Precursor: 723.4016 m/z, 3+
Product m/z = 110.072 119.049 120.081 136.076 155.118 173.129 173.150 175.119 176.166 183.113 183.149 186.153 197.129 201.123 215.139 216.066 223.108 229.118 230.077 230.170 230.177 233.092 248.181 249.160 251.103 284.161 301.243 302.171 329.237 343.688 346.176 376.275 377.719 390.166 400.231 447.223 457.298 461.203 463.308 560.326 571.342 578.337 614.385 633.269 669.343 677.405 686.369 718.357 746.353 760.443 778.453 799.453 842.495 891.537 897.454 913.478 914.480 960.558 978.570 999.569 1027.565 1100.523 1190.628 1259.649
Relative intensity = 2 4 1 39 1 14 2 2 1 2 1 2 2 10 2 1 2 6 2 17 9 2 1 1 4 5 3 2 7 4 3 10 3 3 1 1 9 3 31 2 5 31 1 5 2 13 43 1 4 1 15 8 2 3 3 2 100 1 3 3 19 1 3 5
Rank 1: (tmt)-VQNDIDIYSLTVDSK(tmt)
Estimated confidence: 99%
Monoisotopic mass: 2167.1778 Da; Mass error: +2.4 ppm; Cleavages seen: 14 of 14; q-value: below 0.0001; Taxon: Bos taurus; Measured neutral mass: 2167.183 Da; Stretches of unproven order: none
Peaks accounted for:
- 136.076: Imm-Y
- 173.129: int(SL-CO)
- 183.113: int(SL-H2O)
- 197.129: int(LT-H2O)
- 201.123: int(SL)
- 215.139: int(LT)
- 223.108: int(YS-CO)
- 229.118: int(DI)
- 230.077: int(ND)
- 230.170: intact tag
- 233.092: int(YS-H2O)
- 251.103: int(YS)
- 284.161: int(SLT-H2O)
- 301.243: a1+
- 302.171: int(SLT)
- 329.237: b1+
- 376.275: y1+
- 457.298: b2+
- 463.308: y2+
- 560.326: y3-H2O+
- 571.342: b3+
- 578.337: y3+
- 669.343: b4-NH3+
- 677.405: y4+
- 686.369: b4+
- 760.443: y5-H2O+
- 778.453: y5+
- 799.453: b5+
- 891.537: y6+
- 897.454: b6-NH3+
- 914.480: b6+
- 960.558: y7-H2O+
- 978.570: y7+
- 999.569: a7+
- 1027.565: b7+
- 1190.628: b8+
- 1259.649: b9-H2O+

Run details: Sample species: Homo sapiens. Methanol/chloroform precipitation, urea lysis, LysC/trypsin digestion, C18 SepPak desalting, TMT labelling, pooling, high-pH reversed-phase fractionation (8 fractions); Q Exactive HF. Enzymatic digestion was performed using trypsin. Instrument = Q Exactive HF; fragmentation = HCD.